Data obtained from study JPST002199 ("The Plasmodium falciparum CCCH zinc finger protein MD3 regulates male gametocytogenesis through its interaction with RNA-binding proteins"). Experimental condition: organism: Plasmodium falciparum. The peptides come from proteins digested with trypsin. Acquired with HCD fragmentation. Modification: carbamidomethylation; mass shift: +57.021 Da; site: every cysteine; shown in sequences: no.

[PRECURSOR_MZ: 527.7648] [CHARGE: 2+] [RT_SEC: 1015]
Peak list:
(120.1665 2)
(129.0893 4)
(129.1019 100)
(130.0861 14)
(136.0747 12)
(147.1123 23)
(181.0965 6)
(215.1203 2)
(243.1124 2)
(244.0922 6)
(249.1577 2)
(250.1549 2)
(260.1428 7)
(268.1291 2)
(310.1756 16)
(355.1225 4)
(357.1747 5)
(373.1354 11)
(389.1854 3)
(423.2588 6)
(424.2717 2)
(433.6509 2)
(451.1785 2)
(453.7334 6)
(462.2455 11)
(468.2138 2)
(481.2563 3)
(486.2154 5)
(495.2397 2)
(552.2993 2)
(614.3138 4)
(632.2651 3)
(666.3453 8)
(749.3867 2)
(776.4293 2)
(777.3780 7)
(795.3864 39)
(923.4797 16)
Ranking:
1. MKENELYK: near certain
Share of listed intensity explained: 88% | Measured neutral mass: 1053.515 Da
Ion assignments: 147.1123 (y1) | 310.1756 (y2) | 423.2588 (y3) | 552.2993 (y4) | 666.3453 (y5) | 795.3864 (y6) | 923.4797 (y7) | 462.2455 (y7(2+)) | 260.1428 (b2) | 389.1854 (b3) | 632.2651 (b5) | 129.1019 (y1-H2O) | 130.0861 (y1-NH3) | 777.3780 (y6-H2O) | 453.7334 (y7-NH3(2+)) | 243.1124 (b2-NH3) | 244.0922 (int EN) | 355.1225 (int ENE-H2O) | 357.1747 (int NEL) | 373.1354 (int ENE) | 486.2154 (int ENEL) | 136.0747 (imm(Y))